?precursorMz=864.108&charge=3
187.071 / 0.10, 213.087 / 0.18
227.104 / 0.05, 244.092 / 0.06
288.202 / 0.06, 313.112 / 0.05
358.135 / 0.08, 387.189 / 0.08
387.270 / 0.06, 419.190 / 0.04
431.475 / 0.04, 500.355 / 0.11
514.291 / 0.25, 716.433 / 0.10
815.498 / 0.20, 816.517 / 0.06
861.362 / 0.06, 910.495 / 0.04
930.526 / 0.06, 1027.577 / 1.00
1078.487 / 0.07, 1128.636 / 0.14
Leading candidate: DAGNPEFSIFVGDLTPDVTDLVLR
Estimated confidence: firm, 99%
Monoisotopic mass: 2589.2962 Da | Matched intensity: 87% | Backbone bonds with an ion: 11 of 23 | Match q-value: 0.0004 | Source protein: tRNA selenocysteine-associated protein 1 (TRIADDRAFT_57967, B3S287)
Fragment matches: 288.20 y2, 387.27 y3, 500.36 y4, 716.43 y6, 815.50 y7, 930.53 y8, 1027.58 y9, 514.29 y9(2+), 187.07 b2, 244.09 b3, 358.14 b4, 1078.49 b10, 213.09 int. PD, 227.10 int. PE, 387.19 int. GDLT, 419.19 int. FVGD

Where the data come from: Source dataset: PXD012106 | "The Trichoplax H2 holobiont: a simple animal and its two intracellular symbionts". Biological source: Trichoplax sp. H2. Conditions of this sample: material: whole animals. Enzymatic digestion was performed using trypsin. The fragmentation method was HCD, and the measurements were made on Q Exactive.